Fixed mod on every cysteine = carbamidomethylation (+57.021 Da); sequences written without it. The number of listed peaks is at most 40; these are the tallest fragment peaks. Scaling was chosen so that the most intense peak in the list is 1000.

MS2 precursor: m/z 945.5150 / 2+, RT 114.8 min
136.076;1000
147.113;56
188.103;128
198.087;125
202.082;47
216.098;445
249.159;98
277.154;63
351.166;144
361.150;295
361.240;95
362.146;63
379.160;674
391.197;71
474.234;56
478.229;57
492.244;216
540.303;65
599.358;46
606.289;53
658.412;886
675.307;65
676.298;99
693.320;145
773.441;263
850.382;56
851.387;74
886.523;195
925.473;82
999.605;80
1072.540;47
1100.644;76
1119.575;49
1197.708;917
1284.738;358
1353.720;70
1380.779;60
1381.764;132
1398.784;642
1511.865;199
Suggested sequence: NTYINSPTLLDPSLTLK (confident, 99%)
PTMs: none
Chemical formula: C85H140N20O28
Calculated monoisotopic mass: 1889.0146 Da
Bond coverage: 12 of 16
Order not fixed by the main ion series: N1-T2, P12-L14, T15-L16
Fragment ions:
  136.08 Y immonium
  1197.71 y11
  658.41 y6
  379.16 b3
  1398.78 y13
  216.10 b2
  1284.74 y12
  361.15 b3-H2O
  773.44 y7
  492.24 b4
  1511.87 y14
  886.52 y8
  693.32 b6
  351.17 a3
  1381.76 y13-NH3
  188.10 a2
  198.09 b2-H2O
  676.30 b6-NH3
  249.16 int(YI-CO)
  361.24 y3
  999.61 y9
  1100.64 y10
  391.20 int(YIN)
  540.30 int(PTLLD)
  675.31 b6-H2O
  277.15 int(YI)
  1380.78 y13-H2O
  478.23 int(YINS)
  147.11 y1
  474.23 b4-H2O
  606.29 b5
  202.08 int(NS)
  599.36 y11++

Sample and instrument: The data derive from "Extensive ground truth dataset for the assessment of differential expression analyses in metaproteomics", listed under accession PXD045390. enzyme=trypsin. The instrument in this experiment was Orbitrap Exploris 480; ions were fragmented by HCD.